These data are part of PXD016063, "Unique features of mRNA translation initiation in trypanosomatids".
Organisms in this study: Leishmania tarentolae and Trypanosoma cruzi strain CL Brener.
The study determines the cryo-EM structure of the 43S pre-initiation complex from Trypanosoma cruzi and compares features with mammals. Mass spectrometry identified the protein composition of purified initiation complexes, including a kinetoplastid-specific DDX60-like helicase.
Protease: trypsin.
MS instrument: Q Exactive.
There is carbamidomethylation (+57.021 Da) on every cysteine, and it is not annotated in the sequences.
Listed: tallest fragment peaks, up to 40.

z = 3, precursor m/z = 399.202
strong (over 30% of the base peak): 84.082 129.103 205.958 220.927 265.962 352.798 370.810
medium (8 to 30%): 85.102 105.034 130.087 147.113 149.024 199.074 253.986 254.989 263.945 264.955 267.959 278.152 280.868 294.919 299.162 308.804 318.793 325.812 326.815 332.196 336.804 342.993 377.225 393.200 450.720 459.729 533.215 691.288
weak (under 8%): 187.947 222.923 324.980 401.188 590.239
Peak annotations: {"84.082": "Imm-K-NH3", "129.103": "y1-H2O", "130.087": "y1-NH3", "147.113": "y1", "278.152": "y2", "332.196": "y6 2+", "377.225": "y3", "393.200": "prec-H2O 3+", "401.188": "b7-H2O 2+", "450.720": "b8-H2O 2+", "459.729": "b8 2+", "533.215": "b4", "590.239": "b5", "691.288": "b6"}
Putative IDs:
1) CRTDGTKVMK - firm, 99%
Modified residues: only the fixed ones | Molecular formula: C47H86N16O16S2 | Calculated mass: 1194.5849 Da | Matched intensity: 29% | Cleavages seen: 6 of 9 | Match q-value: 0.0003 | Neutral mass: 1194.584 Da | Residues whose order the peaks leave open: C1-D4